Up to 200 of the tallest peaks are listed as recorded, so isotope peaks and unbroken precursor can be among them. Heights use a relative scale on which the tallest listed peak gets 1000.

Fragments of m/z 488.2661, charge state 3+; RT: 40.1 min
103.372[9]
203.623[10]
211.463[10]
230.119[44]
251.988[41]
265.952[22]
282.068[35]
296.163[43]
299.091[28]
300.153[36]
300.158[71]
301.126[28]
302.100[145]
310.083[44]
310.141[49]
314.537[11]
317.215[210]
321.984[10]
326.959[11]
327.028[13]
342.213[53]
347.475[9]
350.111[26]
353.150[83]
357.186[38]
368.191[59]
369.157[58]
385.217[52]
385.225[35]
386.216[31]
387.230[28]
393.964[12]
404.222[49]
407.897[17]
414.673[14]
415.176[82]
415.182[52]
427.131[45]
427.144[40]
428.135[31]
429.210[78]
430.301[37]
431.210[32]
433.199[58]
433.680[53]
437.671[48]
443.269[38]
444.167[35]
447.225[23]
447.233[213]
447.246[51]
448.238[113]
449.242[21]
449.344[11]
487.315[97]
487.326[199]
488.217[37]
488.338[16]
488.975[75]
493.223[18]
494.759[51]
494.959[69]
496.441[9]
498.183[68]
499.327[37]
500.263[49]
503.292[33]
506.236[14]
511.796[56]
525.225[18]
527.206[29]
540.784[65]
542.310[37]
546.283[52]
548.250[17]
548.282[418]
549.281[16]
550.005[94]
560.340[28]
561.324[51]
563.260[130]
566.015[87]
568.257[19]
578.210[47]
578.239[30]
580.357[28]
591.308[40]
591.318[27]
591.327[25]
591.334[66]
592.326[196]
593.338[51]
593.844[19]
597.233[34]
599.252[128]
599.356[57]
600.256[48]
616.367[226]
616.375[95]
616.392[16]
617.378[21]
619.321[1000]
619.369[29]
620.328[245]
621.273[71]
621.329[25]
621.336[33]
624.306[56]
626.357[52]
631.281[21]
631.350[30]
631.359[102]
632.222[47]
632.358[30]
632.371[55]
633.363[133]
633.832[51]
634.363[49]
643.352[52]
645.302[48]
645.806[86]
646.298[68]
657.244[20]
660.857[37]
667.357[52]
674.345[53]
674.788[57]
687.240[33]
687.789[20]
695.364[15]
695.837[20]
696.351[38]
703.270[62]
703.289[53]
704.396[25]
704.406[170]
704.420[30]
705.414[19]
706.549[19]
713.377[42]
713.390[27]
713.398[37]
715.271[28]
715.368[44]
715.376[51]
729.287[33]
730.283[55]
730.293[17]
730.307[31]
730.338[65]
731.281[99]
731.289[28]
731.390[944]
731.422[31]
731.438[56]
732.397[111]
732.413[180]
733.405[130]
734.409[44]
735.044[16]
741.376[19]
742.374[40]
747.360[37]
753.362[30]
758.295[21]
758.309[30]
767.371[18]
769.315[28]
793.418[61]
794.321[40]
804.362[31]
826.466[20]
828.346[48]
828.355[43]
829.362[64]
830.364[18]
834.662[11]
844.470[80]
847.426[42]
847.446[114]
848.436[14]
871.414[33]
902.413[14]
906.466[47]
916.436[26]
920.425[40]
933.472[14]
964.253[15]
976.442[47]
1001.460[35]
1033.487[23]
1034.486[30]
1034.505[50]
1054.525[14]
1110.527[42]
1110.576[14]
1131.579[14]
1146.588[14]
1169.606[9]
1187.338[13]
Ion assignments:
317.215: y3
430.301: y4
616.367: y6
731.390: y7
844.470: y8
385.217: b3
548.282: b4
619.321: b5
732.413: b6
847.426: b7
1033.487: b9
1146.588: b10
713.377: y7-H2O
826.466: y8-H2O
368.191: b3-NH3
715.376: b6-NH3
591.327: a5
704.406: a6
300.153: AID internal
302.100: DEG internal
415.182: IDEG internal
506.236: RDYA internal
549.281: b4 13C
620.328: b5 13C
621.329: b5 13C2
621.336: b5 13C2
705.414: a6 13C
732.397: y7 13C
848.436: b7 13C
Best match: IRDYAIDEGILGK
Confidence in the match: 0.99
Precursor mass error: -4.3 ppm
Matched intensity: 36%
Bonds covered: 7 of 12
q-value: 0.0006
Protein match: Uncharacterized protein (NEF87_003342, A0ABY6HU50)
Taxon: Candidatus Lokiarchaeum
Precursor neutral mass: 1461.776 Da
Stretches of unproven order: I1-D3, E8-G9, L11-K13

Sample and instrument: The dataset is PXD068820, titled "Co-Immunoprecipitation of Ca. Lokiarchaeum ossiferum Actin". The analysed material came from Candidatus Lokiarchaeum ossiferum. The sample: material: formaldehyde-crosslinked cell lysate; treatment: anti-Lokiactin antibody pull-down; extract: immunoprecipitation, on-bead digest. The digest was prepared with trypsin. Which instrument? timsTOF HT.